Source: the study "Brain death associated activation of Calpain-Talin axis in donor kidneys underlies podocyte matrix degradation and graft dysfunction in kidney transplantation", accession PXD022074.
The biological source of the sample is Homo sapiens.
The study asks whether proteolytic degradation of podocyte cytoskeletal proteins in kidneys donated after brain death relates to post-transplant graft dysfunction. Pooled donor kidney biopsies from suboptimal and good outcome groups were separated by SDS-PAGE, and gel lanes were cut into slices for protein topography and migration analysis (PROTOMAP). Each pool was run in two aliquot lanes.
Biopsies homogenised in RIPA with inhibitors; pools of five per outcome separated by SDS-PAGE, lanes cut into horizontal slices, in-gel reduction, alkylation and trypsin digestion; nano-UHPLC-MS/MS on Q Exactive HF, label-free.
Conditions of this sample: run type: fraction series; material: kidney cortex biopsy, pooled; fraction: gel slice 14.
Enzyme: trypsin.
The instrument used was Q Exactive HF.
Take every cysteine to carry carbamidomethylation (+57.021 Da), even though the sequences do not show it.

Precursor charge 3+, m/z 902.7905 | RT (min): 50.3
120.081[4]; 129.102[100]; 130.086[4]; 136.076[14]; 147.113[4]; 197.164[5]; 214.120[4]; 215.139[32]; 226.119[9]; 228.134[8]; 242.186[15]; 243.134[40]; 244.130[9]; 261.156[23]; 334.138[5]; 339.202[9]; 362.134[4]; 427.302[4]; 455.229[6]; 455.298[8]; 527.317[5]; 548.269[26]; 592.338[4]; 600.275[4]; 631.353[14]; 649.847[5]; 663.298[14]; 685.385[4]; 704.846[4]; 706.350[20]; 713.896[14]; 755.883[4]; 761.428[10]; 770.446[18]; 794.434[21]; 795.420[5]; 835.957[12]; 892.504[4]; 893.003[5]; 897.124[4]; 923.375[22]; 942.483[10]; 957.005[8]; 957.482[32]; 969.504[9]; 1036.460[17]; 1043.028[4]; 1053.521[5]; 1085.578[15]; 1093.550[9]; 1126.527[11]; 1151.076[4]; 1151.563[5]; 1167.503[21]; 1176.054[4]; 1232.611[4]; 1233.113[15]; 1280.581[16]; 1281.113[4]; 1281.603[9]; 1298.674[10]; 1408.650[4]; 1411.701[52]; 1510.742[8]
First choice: IEYDTFGELKVPNDKYYGAQTVR
How sure: 0.90
Other candidates: nothing close
Error: +5.9 ppm
Intensity explained: 35%
Backbone bonds with an ion: 10 of 22
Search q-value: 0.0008
Source protein: Fumarate hydratase, mitochondrial (FH, P07954)
Location: 52-74
Protein's organism: Homo sapiens
Precursor neutral mass: 2705.350 Da
Ions assigned:
1411.701 y12
243.134 b2
215.139 a2
957.482 y8
706.350 y12++
1085.578 y9
631.353 y6
136.076 immonium Y
969.504 y17++
1093.550 y19++
1510.742 y13
455.229 int. KYY
334.138 int. FGE
755.883 y13++
1232.611 y21++
120.081 immonium F
897.124 precursor-NH3+++
1151.076 y20++
1043.028 y18++